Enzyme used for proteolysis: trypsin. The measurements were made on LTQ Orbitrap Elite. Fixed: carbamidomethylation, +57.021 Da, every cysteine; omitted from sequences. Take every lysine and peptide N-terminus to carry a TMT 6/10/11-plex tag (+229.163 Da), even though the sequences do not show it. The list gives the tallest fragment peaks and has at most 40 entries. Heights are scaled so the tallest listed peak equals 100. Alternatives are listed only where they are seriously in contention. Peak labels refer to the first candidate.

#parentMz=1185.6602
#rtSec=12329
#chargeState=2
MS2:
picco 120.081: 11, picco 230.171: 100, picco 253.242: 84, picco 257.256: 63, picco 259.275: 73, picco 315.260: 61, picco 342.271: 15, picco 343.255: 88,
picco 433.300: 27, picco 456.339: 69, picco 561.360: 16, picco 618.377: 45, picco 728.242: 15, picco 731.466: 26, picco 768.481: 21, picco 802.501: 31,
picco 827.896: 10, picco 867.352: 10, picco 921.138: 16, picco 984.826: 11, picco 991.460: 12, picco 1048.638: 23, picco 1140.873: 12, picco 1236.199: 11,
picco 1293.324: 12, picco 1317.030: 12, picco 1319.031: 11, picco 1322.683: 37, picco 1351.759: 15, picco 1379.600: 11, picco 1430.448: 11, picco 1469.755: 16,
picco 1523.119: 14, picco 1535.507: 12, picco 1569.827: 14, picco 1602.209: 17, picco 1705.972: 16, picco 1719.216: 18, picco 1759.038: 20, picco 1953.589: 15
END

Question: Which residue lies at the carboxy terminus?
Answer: The residue is lysine (K).

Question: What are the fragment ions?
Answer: 120.08 imm F, 230.17 whole tag, 315.26 a1, 343.26 b1, 433.30 y2, 456.34 b2, 561.36 y3, 618.38 y4, 731.47 y5, 768.48 b5, 802.50 y6, 1048.64 y8, 1322.68 b9, 1469.76 b10

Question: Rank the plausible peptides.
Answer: ILPSQEYFDFVAIGQGK
How sure: very strong, 99%
Alternatives: none close